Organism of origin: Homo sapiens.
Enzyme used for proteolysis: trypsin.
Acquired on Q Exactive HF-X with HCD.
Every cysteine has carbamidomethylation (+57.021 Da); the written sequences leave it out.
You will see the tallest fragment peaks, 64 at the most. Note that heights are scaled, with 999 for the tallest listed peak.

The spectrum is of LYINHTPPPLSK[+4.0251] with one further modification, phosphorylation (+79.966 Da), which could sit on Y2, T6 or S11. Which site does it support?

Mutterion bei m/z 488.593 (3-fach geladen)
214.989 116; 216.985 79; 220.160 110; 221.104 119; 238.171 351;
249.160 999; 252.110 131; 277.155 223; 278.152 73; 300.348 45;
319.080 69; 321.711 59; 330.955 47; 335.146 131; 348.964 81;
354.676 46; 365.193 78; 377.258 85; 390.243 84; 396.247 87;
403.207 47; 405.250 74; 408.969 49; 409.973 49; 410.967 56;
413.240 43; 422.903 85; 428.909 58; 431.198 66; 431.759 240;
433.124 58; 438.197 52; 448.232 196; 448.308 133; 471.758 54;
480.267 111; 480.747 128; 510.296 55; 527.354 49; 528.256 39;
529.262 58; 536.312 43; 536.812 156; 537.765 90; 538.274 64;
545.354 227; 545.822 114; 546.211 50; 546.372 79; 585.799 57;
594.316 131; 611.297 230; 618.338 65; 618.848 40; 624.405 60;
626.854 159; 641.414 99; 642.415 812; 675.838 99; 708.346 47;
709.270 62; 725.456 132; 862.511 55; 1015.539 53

Result: site T6, LYINHT[+79.9663]PPPLSK[+4.0251]. Evidence: b2 at 277.155, y8++ at 480.747 and y10++ at 594.316. Fits T6. Does not fit Y2. The observation of y2 at 238.171, y5 at 545.354 and y6 at 642.415 is consistent with T6 and inconsistent with S11.

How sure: firm
Marked peaks: y2 = 238.171 | y4 = 448.308 | y5 = 545.354 | y6 = 642.415 | y6++ = 321.711 | y8++ = 480.747 | y9++ = 537.765 | y10++ = 594.316 | y11++ = 675.838 | b2 = 277.155 | b3 = 390.243 | y2-H2O = 220.160 | y5-H2O = 527.354 | y6-H2O = 624.405 | y7-H3PO4 = 725.456 | y8-H3PO4 = 862.511 | y8-H3PO4++ = 431.759 | y9-NH3++ = 529.262 | y10-NH3++ = 585.799 | y11-H3PO4++ = 626.854 | b9-H3PO4 = 1015.539 | a2 = 249.160 | int NH = 252.110 | int HT[+79.9663] = 319.080 | int INH = 365.193 | int PPPL = 405.250 | int NHT[+79.9663] = 433.124 | int YINH = 528.256 | int INHT[+79.9663] = 546.211